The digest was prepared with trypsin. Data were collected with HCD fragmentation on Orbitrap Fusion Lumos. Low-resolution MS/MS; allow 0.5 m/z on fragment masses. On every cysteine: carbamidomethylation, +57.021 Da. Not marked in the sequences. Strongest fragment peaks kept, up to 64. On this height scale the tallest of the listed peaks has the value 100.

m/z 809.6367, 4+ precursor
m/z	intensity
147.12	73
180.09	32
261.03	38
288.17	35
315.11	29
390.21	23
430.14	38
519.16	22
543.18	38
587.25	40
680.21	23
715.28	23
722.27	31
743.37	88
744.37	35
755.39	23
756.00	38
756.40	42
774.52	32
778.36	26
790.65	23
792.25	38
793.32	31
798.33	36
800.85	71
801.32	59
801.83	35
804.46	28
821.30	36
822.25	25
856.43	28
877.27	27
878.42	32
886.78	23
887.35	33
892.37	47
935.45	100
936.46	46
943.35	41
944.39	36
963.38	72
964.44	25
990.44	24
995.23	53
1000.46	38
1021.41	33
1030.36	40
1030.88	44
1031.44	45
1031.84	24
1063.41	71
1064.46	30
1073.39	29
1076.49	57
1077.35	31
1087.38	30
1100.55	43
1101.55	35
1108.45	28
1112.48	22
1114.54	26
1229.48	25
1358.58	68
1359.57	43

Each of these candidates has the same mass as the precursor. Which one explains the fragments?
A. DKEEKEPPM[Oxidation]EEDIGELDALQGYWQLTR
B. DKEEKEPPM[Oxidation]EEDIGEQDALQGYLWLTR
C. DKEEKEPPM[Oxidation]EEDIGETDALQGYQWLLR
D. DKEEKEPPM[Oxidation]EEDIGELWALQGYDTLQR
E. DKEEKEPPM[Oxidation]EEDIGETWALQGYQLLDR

C (DKEEKEPPM[Oxidation]EEDIGETDALQGYQWLLR). Matched b and y ions by option: 11 for A, 11 for B, 17 for C, 10 for D and 9 for E.

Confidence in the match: 99%
Assignments: y2 = 288.17 | y4 = 587.25 | y5 = 715.28 | y6 = 878.42 | y7 = 935.45 | y8 = 1063.41 | b7 = 856.43 | b9 = 1100.55 | b10 = 1229.48 | b11 = 1358.58 | b11^2+ = 680.21 | b15^2+ = 887.35 | b18^2+ = 1030.88 | b19^2+ = 1087.38 | b26^3+ or b18-H2O^2+ = 1021.41 | y7 iso1 = 936.46 | y8 iso1 = 1064.46 | b9 iso1 = 1101.55 | b11 iso1 = 1359.57